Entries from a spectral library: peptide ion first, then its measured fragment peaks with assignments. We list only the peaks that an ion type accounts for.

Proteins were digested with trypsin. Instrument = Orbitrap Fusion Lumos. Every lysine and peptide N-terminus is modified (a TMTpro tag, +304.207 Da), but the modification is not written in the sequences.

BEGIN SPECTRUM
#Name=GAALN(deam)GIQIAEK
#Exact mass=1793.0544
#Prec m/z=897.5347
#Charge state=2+
Peak m/z|height|assignment
305.21|21|whole tag
433.27|49|b2
451.32|62|y1
504.31|48|b3
580.36|34|y2
617.39|77|b4
651.40|62|y3
732.42|100|b5
764.48|24|y4
789.44|19|b6
874.53|20|y5-H2O
892.54|19|y5
902.52|29|b7
1030.59|33|b8
1062.65|86|y7
1143.67|29|b9
1177.68|45|y8
1214.71|14|b10
1290.76|15|y9
END SPECTRUM
Reliability: firm

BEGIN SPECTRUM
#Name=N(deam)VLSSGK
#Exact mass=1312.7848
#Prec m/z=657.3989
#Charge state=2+
Peak m/z|height|assignment
305.21|15|whole tag
420.24|100|b1
451.32|13|y1
508.34|20|y2
519.31|27|b2
595.37|23|y3
604.40|4|a3
632.39|29|b3
648.40|8|precursor-H2O^2
682.40|36|y4
719.42|16|b4
788.45|4|b5-H2O
795.49|30|y5
806.46|9|b5
863.48|5|b6
894.56|48|y6
END SPECTRUM
Reliability: firm

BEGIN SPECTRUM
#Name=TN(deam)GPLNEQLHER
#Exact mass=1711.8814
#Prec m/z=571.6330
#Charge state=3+
Peak m/z|height|assignment
110.07|3|H immonium
175.12|7|y1
221.11|3|y3^2
304.16|6|y2
305.21|3|whole tag
325.19|2|int PLN
332.68|2|y5-H2O^2
406.26|7|b1
424.19|4|y3-NH3
441.22|16|y3
521.29|16|b2
550.32|6|a3
554.30|16|y4
560.30|7|b3-H2O
578.31|100|b3
665.34|4|y5-NH3
682.36|16|y5
760.45|4|a5
788.45|11|b5
793.39|6|y6-H2O
811.40|14|y6
902.49|4|b6
908.42|7|y7-NH3
925.45|27|y7
1021.51|3|y8-NH3
1038.53|7|y8
1192.60|2|y10
END SPECTRUM
Reliability: firm